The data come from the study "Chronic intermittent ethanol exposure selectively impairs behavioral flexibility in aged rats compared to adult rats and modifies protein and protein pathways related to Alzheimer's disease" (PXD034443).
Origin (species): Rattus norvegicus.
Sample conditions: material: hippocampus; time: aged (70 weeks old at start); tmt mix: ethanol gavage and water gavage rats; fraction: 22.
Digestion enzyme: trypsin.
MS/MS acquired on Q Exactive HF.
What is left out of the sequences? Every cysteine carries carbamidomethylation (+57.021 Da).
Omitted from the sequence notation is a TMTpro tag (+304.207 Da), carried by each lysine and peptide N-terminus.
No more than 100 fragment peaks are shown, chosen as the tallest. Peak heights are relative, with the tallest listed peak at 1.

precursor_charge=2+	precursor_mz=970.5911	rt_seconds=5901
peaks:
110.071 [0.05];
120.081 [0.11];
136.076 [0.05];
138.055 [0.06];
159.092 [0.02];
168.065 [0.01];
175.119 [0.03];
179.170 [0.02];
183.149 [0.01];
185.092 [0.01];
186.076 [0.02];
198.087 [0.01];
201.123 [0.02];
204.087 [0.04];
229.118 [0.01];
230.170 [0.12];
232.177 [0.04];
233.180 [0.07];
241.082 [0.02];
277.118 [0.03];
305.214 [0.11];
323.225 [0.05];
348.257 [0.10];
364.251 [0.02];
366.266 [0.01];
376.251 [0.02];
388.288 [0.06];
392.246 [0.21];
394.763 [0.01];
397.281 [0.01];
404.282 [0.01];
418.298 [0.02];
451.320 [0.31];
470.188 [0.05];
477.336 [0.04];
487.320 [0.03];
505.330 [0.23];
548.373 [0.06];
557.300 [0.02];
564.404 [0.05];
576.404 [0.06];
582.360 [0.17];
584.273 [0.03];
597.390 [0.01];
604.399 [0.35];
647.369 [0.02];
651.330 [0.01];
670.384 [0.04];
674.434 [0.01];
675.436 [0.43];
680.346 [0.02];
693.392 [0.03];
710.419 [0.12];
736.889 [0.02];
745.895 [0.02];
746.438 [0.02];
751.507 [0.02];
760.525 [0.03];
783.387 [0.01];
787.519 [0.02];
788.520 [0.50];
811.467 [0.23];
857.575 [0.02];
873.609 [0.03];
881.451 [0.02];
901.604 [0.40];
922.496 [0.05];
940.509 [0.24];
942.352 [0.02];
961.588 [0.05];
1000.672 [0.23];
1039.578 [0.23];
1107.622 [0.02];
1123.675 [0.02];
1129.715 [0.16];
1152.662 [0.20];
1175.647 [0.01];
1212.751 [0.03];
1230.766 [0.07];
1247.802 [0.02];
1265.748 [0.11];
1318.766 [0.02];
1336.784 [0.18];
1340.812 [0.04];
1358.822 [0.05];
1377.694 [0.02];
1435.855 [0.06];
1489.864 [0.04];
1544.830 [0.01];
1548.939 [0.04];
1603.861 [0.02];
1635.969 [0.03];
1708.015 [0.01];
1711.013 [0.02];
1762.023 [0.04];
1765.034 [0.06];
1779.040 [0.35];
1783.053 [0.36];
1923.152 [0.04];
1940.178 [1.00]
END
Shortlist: {"SLVALLVETQMK": 0.99}
Modifications: only the fixed ones
Calculated mass: 1939.1673 Da
Precursor error: +0.2 ppm
Matched intensity: 71%
Cleavages seen: 11 of 11
Precursor neutral mass: 1939.168 Da
Residues the ladder does not order: none
Peak identities: 201.123 int VE-CO, 229.118 int VE, 305.214 whole tag, 364.251 a1, 392.246 b1, 397.281 int LVAL, 451.320 y1, 477.336 a2, 487.320 b2-H2O, 505.330 b2, 576.404 a3, 582.360 y2, 604.399 b3, 675.436 b4, 693.392 y3-NH3, 710.419 y3, 760.525 a5, 788.520 b5, 811.467 y4, 873.609 a6, 901.604 b6, 922.496 y5-H2O, 940.509 y5, 961.588 p-H2O^2, 1000.672 b7, 1039.578 y6, 1129.715 b8, 1152.662 y7, 1212.751 b9-H2O, 1230.766 b9, 1265.748 y8, 1318.766 y9-H2O, 1336.784 y9, 1340.812 b10-H2O, 1358.822 b10, 1435.855 y10, 1489.864 b11, 1548.939 y11, 1940.178 p